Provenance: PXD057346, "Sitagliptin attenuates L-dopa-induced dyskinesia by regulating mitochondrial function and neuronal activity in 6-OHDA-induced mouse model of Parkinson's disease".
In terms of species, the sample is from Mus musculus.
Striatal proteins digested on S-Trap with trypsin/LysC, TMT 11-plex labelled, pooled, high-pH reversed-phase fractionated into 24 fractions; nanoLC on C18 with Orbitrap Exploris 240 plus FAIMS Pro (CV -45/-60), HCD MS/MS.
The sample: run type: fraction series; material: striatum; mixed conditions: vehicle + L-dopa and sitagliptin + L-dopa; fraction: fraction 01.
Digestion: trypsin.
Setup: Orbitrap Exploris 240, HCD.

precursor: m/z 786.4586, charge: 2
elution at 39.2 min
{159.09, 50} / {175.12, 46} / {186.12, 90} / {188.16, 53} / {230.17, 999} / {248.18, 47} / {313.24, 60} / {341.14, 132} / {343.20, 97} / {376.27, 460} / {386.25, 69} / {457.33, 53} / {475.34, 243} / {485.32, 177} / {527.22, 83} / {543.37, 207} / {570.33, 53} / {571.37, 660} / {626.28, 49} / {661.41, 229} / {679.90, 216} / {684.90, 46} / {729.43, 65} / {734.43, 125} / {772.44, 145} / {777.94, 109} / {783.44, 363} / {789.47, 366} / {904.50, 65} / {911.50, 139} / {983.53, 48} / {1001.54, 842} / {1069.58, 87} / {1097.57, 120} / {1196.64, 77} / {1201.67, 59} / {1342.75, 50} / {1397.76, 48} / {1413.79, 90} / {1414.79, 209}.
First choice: NVK(+229.16)PDQWVK(+229.16), 0.99
Modified residues: a TMT 6/10/11-plex tag on K3 and a TMT 6/10/11-plex tag on K9; Calculated mass: 1570.9237 Da; Error: -13.4 ppm; Matched intensity: 83%; Cleavages seen: 8 of 8; Protein match: Puromycin-sensitive aminopeptidase (Npepps, Q11011); Organism: Mus musculus; Precursor neutral mass: 1570.903 Da; Residues whose order the peaks leave open: none
Fragment ions:
230.17	cleaved tag
1001.54	y6
571.37	b3
376.27	y1
789.47	y4
783.44	b5
475.34	y2
661.41	y3
679.90	y7++
543.37	a3
772.44	y4-NH3
911.50	b6
341.14	internal PDQ
1097.57	b7
777.94	parent-NH3++
186.12	a2
1069.58	a7
527.22	internal PDQW
1196.64	b8
729.43	y8++
904.50	y5
570.33	internal K(+229.16)PD
457.33	y2-H2O
159.09	Imm-W
626.28	internal PDQWV
983.53	y6-H2O